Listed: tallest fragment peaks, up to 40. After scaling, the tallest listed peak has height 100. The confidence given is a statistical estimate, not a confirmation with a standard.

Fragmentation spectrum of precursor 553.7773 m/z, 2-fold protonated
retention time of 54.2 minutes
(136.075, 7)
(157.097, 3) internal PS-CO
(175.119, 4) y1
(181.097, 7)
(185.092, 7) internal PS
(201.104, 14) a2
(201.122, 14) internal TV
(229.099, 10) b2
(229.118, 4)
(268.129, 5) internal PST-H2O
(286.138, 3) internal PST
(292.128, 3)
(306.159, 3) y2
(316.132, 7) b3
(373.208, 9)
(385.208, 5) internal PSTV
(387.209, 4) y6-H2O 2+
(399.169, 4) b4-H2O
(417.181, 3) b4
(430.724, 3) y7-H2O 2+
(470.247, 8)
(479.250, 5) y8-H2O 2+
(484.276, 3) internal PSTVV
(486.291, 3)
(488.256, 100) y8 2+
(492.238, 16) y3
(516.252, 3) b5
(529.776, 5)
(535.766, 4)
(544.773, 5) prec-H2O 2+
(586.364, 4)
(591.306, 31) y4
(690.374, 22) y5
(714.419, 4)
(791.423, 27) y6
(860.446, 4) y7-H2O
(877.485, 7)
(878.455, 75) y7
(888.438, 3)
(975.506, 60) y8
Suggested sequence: MPSTVVWMR [almost certain]
Modified residues: none; Monoisotopic mass: 1105.5413 Da; Error: -1.1 ppm; Bonds covered: 8 of 8; Protein's organism: Schizosaccharomyces pombe; Measured neutral mass: 1105.540 Da

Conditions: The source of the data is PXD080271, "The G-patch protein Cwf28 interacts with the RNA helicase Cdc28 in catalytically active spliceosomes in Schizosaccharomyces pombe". Derived from Schizosaccharomyces pombe. The study asks which proteins associate with the essential fission yeast G-patch protein Cwf28, to place it within the spliceosome. Native Cwf28-containing complexes were isolated by tandem affinity purification from a TAP-tagged strain and identified by LC-MS/MS. Two biological replicates were each measured in technical duplicate, with no control pulldown. Conditions of this sample: strain: h- cwf28-TAP::KanMX4; genotype: Cwf28 C-terminally TAP-tagged; material: tandem affinity purification eluate from cells; treatment: bait: Cwf28-TAP; medium: YE + 5S, 32 °C; extract: tandem affinity purification, tryptic digest. The peptides come from proteins digested with trypsin. The instrument was LTQ Orbitrap Elite, and the fragmentation method was HCD.